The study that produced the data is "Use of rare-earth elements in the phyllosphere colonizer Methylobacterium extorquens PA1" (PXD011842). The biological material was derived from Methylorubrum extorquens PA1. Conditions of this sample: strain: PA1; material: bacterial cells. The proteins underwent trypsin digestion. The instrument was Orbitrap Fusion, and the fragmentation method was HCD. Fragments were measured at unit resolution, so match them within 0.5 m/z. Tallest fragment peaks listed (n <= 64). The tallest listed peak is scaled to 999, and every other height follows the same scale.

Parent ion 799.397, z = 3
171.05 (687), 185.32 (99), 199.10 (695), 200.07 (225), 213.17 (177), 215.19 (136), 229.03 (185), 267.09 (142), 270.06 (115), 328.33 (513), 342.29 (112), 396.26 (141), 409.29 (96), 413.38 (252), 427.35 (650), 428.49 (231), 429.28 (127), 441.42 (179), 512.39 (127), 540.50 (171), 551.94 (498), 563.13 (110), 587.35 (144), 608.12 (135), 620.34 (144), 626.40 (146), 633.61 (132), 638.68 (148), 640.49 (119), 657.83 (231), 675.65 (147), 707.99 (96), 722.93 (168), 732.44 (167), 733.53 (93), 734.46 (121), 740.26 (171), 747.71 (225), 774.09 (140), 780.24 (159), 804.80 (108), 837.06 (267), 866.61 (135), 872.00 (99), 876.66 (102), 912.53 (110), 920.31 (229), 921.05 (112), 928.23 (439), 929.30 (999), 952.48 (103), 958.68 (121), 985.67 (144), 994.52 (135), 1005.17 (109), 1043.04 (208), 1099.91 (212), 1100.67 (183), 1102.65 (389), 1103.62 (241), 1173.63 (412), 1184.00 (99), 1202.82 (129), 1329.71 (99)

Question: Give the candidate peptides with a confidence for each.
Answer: {"VVIDLPSLDDGVAPESYGAGHER": 0.99}

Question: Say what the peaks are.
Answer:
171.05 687 a2
185.32 99 ?
199.10 695 b2
200.07 225 ?
213.17 177 ?
215.19 136 ?
229.03 185 ?
267.09 142 ?
270.06 115 ?
328.33 513 ?
342.29 112 ?
396.26 141 ?
409.29 96 b4-H2O
413.38 252 ?
427.35 650 b4
428.49 231 b4 isotope
429.28 127 ?
441.42 179 y3
512.39 127 a5
540.50 171 b5
551.94 498 y10++
563.13 110 b11++
587.35 144 y11++
608.12 135 ?
620.34 144 ?
626.40 146 y6
633.61 132 ?
638.68 148 ?
640.49 119 ?
657.83 231 ?
675.65 147 ?
707.99 96 ?
722.93 168 y14++
732.44 167 ?
733.53 93 ?
734.46 121 ?
740.26 171 ?
747.71 225 ?
774.09 140 ?
780.24 159 ?
804.80 108 b16++
837.06 267 y16++
866.61 135 ?
872.00 99 ?
876.66 102 y8
912.53 110 ?
920.31 229 ?
921.05 112 ?
928.23 439 ?
929.30 999 y18++
952.48 103 b9
958.68 121 ?
985.67 144 y19++
994.52 135 ?
1005.17 109 ?
1043.04 208 y20++
1099.91 212 y21++
1100.67 183 ?
1102.65 389 y10
1103.62 241 y10 isotope
1173.63 412 y11
1184.00 99 ?
1202.82 129 ?
1329.71 99 y13

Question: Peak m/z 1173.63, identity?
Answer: The ion observed at m/z 1173.63 is y11. It represents the last 11 residues (APESYGAGHER), charge 1+.